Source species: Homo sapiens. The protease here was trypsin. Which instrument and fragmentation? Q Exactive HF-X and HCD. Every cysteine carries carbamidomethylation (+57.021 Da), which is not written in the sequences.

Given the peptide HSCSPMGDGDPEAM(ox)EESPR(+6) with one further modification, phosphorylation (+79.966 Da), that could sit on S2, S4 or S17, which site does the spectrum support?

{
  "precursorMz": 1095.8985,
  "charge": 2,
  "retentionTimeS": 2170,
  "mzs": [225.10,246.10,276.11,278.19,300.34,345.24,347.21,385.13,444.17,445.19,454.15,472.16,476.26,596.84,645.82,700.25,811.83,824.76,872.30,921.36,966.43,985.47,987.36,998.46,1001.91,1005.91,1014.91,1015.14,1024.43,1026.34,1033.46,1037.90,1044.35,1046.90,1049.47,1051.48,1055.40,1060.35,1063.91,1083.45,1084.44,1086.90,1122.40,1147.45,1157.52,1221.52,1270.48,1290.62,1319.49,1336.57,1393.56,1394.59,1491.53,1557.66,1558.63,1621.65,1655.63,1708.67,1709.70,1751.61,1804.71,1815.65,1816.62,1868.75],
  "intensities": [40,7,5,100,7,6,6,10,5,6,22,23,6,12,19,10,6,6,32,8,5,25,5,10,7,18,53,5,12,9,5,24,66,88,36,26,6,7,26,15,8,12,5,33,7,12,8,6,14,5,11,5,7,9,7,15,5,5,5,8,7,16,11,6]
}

The modification sits at S17, so the peptide is HSCSPMGDGDPEAM(ox)EES(ph)PR(+6). Evidence: b(8) at 872.30, b(10) at 1044.35 and y(9) at 1147.45. Fits S17. Does not fit S4. S17 accounts for b(2) at 225.10, b(10) at 1044.35 and y(9) at 1147.45, which S2 cannot do.

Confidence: secure
Annotated peaks:
* 278.19 = y(2)
* 1046.90 = parent-H3PO4++
* 1044.35 = b(10)
* 225.10 = b(2)
* 1049.47 = y(9)-H3PO4
* 1147.45 = y(9)
* 872.30 = b(8)
* 1063.91 = parent-CH4SO++
* 472.16 = b(4)
* 454.15 = b(4)-H2O
* 1083.45 = y(9)-CH4SO
* 1621.65 = y(15)-H3PO4
* 1319.49 = y(11)
* 1086.90 = parent-H2O++
* 1221.52 = y(11)-H3PO4
* 1393.56 = y(13)-H3PO4
* 385.13 = b(3)
* 700.25 = b(6)
* 1026.34 = b(10)-H2O
* 921.36 = y(7)
* 1491.53 = y(13)
* 476.26 = y(4)-H3PO4
* 445.19 = y(3)
* 347.21 = y(3)-H3PO4
* 444.17 = a(4)